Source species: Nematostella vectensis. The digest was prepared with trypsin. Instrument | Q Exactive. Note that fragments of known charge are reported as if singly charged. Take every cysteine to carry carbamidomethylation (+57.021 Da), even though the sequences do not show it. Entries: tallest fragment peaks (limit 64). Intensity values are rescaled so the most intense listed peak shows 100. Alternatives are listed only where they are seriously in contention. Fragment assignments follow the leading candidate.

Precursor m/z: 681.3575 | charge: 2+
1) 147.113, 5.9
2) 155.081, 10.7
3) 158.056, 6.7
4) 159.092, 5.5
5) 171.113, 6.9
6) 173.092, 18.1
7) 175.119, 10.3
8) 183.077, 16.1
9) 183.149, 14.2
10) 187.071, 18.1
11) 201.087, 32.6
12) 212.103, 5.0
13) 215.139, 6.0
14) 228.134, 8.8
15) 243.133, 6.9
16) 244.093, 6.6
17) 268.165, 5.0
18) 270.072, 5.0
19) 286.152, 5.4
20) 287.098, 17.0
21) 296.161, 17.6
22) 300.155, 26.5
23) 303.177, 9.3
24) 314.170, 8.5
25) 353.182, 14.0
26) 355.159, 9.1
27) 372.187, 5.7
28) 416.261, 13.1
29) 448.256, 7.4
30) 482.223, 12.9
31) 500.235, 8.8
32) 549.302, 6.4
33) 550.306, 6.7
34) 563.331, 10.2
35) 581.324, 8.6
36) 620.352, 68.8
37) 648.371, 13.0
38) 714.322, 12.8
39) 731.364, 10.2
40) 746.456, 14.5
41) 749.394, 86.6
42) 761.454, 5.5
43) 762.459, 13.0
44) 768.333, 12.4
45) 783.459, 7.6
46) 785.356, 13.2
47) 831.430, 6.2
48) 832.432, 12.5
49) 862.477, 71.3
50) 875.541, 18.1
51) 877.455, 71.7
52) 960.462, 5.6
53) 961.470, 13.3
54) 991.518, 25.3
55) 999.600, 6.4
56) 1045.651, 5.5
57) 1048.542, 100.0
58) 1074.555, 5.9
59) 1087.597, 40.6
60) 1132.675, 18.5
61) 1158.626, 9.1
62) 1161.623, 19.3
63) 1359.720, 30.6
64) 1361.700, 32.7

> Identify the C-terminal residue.
Arginine (R).

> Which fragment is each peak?
y1 175.12
y2 303.18
y3 416.26
y4 563.33
y5 620.35
y6 749.39
y7 862.48
y8 991.52
y9 1048.54
y10 1161.62
b2 201.09
b3 314.17
b5 500.24
y2-NH3 286.15
b2-H2O 183.08
b3-H2O 296.16
b4-H2O 353.18
b5-H2O 482.22
a2 173.09
precursor 1361.70
LG internal 171.11
GE internal 187.07
EI-CO internal 215.14
EI internal 243.13
LGE internal 300.16

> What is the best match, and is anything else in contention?
* EALGEIEGFLQR (0.99)

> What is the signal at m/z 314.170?
mz=314.170; ion=b3; description=the first 3 residues (EAL), charge 1+